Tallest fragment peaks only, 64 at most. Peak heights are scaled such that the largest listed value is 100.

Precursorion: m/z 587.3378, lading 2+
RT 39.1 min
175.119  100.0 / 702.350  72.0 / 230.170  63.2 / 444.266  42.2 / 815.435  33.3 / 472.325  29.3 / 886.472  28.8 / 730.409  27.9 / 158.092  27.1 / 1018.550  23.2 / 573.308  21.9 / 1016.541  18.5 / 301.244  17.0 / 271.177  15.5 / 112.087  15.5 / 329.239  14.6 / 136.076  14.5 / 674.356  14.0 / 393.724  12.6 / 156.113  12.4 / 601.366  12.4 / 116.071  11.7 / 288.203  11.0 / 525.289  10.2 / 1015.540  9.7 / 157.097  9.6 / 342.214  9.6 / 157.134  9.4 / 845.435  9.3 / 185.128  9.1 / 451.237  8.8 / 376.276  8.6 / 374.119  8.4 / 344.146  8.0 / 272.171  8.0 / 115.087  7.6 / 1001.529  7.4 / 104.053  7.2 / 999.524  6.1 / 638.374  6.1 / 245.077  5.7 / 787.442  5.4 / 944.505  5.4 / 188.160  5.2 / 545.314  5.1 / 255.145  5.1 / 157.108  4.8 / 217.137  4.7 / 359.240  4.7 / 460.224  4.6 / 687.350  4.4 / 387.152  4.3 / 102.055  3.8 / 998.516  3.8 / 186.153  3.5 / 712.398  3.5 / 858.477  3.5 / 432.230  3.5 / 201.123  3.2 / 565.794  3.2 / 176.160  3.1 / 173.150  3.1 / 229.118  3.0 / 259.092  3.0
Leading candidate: (+229.16)-VDEEIALR
Certainty: 99%
PTMs: a TMT 6/10/11-plex tag on the N-terminus | Molecular formula: C48[13C]4H89N12[15N]O17 | Theoretical neutral mass: 1172.6604 Da | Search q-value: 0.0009 | Source protein: Serine/threonine-protein phosphatase 2B catalytic subunit beta isoform (Ppp3cb, P48453) | Position in protein: 65-72 | Order taken from the database: none
Assigned peaks:
  175.119 y1
  702.350 b4
  230.170 intact tag
  444.266 b2
  815.435 b5
  472.325 y4
  886.472 b6
  730.409 y6
  158.092 y1-NH3
  573.308 b3
  301.244 a1
  271.177 y2-NH3
  112.087 immonium R-NH3
  329.239 b1
  674.356 a4
  601.366 y5
  288.203 y2
  342.214 y3-NH3
  157.134 internal IA-CO
  845.435 y7
  185.128 internal IA
  374.119 internal DEE
  245.077 internal DE
  787.442 a5
  545.314 a3
  157.108 y1-H2O
  359.240 y3
  102.055 immonium E
  712.398 y6-H2O
  858.477 a6
  259.092 internal EE

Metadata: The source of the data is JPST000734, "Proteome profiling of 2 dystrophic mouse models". The sample was sourced from Mus musculus. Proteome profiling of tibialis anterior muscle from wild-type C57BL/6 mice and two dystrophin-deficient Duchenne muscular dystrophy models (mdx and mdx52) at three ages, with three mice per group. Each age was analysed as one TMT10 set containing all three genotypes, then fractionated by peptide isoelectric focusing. Sample conditions: strain: C57BL/6 background; material: tibialis anterior muscle; health: mixed: healthy and Duchenne muscular dystrophy models; time: 80 weeks of age; multiplexed genotypes: wild type, mdx, mdx52 (3 mice each); fraction: IEF fraction 22. The digestion used trypsin. Recorded with HCD fragmentation (instrument: Q Exactive).